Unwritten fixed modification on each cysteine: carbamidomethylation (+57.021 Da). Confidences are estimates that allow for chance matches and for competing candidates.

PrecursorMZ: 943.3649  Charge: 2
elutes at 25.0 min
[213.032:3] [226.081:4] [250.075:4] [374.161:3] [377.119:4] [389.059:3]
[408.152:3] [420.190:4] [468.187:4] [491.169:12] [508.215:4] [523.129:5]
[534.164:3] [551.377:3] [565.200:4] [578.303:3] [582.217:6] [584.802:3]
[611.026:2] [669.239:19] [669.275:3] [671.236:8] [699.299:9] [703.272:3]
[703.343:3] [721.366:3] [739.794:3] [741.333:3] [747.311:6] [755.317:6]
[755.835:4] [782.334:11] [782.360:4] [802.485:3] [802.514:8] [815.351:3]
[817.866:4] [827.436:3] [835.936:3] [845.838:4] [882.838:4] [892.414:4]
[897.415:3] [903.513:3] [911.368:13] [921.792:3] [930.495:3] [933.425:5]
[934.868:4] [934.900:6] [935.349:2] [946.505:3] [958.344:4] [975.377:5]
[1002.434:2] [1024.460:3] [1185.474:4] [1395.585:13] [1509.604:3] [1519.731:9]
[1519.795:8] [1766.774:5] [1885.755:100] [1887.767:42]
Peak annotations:
669.24 → y5+
782.33 → y6+ +I
911.37 → y7+ +E
1024.46 → y8+ +I
1395.59 → y11+ +PNC
755.32 → y12++ +N
377.12 → b3+ +SCE
975.38 → b8+
958.34 → b8-NH3+
934.87 → precursor-NH3++
Proposed peptide: SCENPNCIEISDCCK (90%)
Modifications: only the fixed ones
Formula: C71H116N22O30S4
Monoisotopic mass: 1884.7111 Da
Precursor mass error: +2.2 ppm
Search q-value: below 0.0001
Protein's organism: Arabidopsis thaliana
Measured neutral mass: 1884.715 Da

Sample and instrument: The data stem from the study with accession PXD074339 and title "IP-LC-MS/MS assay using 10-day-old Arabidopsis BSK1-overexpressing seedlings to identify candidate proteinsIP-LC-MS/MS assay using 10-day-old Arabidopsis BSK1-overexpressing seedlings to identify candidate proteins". Sample species: Arabidopsis thaliana. The study seeks proteins that interact with the kinase BSK1 in Arabidopsis. Recorded for this sample: material: seedlings; time: 10 days; extract: anti-GFP immunoprecipitation. Protease for the digest: trypsin. The peptide ions were fragmented by CID; the mass spectrometer was timsTOF Pro.